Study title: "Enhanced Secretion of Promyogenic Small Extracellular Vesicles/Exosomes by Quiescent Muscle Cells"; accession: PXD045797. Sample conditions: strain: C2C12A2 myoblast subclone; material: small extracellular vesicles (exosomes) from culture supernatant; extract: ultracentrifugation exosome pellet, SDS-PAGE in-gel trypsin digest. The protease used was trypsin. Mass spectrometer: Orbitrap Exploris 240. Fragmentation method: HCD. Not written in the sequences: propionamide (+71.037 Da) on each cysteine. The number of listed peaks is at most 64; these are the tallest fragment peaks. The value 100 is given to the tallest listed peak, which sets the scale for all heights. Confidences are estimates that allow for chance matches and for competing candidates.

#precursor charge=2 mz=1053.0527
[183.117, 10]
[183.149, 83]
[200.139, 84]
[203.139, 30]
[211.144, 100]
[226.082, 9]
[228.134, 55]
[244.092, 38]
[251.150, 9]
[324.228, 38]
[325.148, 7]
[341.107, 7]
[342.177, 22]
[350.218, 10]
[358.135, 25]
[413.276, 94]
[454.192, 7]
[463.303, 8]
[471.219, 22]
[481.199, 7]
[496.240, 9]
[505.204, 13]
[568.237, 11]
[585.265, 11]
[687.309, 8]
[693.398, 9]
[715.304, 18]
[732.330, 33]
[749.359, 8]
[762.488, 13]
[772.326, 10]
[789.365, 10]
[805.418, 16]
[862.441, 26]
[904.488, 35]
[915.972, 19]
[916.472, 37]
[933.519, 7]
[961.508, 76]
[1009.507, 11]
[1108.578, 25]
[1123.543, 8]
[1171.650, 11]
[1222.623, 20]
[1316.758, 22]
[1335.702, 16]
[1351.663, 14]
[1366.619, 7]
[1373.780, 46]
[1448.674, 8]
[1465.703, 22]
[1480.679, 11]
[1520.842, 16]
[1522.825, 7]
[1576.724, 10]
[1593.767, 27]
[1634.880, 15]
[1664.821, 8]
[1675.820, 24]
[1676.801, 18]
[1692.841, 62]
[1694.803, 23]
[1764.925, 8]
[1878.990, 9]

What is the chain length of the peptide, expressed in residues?
19 residues long.

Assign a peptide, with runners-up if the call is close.
NINENFGPNTEIHLVPILA [near certain]

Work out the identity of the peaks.
y2 203.139 | y4 413.276 | y7 762.488 | y12 1316.758 | y13 1373.780 | y14 1520.842 | y15 1634.880 | b2 228.134 | b3 342.177 | b4 471.219 | b5 585.265 | b6 732.330 | b13 1480.679 | b14 1593.767 | b15 1692.841 | b3-NH3 325.148 | b4-NH3 454.192 | b5-NH3 568.237 | b6-NH3 715.304 | b7-NH3 772.326 | b14-NH3 1576.724 | b15-NH3 1675.820 | a2 200.139 | internal-PI-CO 183.149 | internal-PI 211.144 | internal-NE-H2O 226.082 | internal-NE 244.092 | internal-IH 251.150 | internal-PIL 324.228 | internal-HLV 350.218 | internal-NEN 358.135 | internal-IHLV 463.303 | internal-NENF 505.204

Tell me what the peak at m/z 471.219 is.
The ion b4 accounts for m/z 471.219: the first 4 residues (NINE), charge 1+.

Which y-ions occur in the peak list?
y2, y4, y7, y12, y13, y14 and y15.